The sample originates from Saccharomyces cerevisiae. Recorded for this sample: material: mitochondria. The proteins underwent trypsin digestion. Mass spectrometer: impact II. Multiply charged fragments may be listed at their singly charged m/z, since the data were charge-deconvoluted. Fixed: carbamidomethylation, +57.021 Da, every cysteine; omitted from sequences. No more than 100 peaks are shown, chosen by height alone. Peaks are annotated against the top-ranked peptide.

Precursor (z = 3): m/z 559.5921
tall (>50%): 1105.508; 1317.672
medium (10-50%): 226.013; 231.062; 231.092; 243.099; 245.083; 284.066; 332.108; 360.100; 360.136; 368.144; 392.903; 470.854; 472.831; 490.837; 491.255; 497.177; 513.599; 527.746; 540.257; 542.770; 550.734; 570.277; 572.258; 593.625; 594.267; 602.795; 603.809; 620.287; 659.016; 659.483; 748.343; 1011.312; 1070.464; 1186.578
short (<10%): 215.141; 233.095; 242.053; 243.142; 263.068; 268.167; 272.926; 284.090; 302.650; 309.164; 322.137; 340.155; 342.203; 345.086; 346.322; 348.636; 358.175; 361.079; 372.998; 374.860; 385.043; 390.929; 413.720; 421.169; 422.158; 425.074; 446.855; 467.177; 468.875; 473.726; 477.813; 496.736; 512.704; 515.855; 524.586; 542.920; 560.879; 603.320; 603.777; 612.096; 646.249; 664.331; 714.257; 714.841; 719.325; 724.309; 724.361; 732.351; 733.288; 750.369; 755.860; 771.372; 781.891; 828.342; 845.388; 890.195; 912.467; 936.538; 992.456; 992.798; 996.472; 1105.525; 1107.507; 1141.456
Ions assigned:
* 231.06 = b2+
* 332.11 = a3+
* 342.20 = EIV internal
* 358.18 = NKD internal
* 360.10 = b3+
* 491.26 = y5+
* 572.26 = b5+
* 602.80 = y11++
* 620.29 = y6+
* 714.84 = y13-H2O++
* 748.34 = y7+
* 1105.51 = y10+
* 1186.58 = y11-H2O+
* 1317.67 = y12+
Best candidate: DDEIVNKDQEGEASK, 99%
Calculated mass: 1675.7537 Da | Error: +0.5 ppm | Share of listed intensity explained: 32% | Cleavages seen: 7 of 14 | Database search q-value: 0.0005 | Protein's organism: Saccharomyces cerevisiae | Observed mass: 1675.754 Da | Residues whose order the peaks leave open: N6-D8, G11-K15